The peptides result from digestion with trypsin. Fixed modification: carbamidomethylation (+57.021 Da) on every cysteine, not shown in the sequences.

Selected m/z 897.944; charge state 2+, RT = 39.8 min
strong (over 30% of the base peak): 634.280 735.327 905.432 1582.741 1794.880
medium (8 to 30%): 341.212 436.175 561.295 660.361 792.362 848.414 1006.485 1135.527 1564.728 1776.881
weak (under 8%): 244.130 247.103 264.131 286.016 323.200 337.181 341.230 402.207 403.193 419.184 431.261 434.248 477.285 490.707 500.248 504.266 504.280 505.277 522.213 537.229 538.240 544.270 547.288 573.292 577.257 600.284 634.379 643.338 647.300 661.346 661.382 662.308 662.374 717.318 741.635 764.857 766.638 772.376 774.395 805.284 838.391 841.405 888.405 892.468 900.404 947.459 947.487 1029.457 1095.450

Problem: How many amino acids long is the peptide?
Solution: A total of 16 residues.

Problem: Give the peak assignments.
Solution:
m/z 323.20: b3-H2O
m/z 341.21: b3
m/z 436.18: y3
m/z 504.28: b4
m/z 537.23: y4
m/z 544.27: b5-NH3
m/z 561.30: b5
m/z 634.28: y5
m/z 643.34: b6-NH3
m/z 660.36: b6
m/z 717.32: y6-H2O
m/z 735.33: y6
m/z 772.38: b7-NH3
m/z 841.41: y15^2+
m/z 848.41: y7
m/z 888.41: y8-NH3
m/z 905.43: y8
m/z 947.49: b9
m/z 1006.49: y9
m/z 1135.53: y10
m/z 1564.73: y14-H2O
m/z 1582.74: y14
m/z 1794.88: prec

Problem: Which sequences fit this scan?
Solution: LVQYGVETGLTPTCEK - 0.99

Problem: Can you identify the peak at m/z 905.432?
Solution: m/z 905.432 is identified as y8, representing the last 8 residues (GLTPTCEK), charge 1+.

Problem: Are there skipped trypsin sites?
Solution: Count: 0.

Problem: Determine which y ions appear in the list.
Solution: y3, y4, y5, y6, y7, y8, y9, y10, y14 and y15.